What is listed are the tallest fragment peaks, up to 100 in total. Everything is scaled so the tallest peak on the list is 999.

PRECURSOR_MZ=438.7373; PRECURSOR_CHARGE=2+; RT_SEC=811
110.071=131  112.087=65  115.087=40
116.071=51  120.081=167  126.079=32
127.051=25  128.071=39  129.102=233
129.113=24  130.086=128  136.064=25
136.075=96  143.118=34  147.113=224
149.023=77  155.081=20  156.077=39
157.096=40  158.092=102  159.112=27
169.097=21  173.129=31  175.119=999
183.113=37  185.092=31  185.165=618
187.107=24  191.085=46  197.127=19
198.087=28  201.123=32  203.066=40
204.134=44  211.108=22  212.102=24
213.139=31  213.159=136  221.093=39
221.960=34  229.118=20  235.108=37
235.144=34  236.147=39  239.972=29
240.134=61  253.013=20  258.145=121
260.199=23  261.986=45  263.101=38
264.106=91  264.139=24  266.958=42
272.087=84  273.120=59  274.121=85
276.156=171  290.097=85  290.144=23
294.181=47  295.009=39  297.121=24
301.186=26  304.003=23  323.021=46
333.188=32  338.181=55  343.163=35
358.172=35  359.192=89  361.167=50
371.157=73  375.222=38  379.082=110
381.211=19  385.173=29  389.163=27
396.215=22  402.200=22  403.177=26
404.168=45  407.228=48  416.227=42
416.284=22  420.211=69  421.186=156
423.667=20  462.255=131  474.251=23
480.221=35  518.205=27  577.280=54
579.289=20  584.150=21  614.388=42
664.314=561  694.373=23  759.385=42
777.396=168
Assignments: 147.113 y1 +K; 276.156 y2 +E; 375.222 y3 +V; 462.255 y4 +S; 577.280 y5 +D; 664.314 y6 +S; 777.396 y7 +L; 213.159 b2 +VL; 129.102 y1-H2O; 130.086 y1-NH3; 258.145 y2-H2O; 759.385 y7-H2O; 185.165 a2; 272.087 SDS-H2O internal; 290.097 SDS internal; 389.163 SDSV internal
ID: VLSDSVEK, probability 0.99
Chemical formula: C37H65N9O15; Precursor error: +0.0 ppm; Share of listed intensity explained: 38%; Cleavages seen: 7 of 7; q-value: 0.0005; Neutral mass: 875.460 Da; Stretches of unproven order: none

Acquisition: Peptides were generated by digestion with trypsin. Which instrument and fragmentation? Q Exactive and HCD.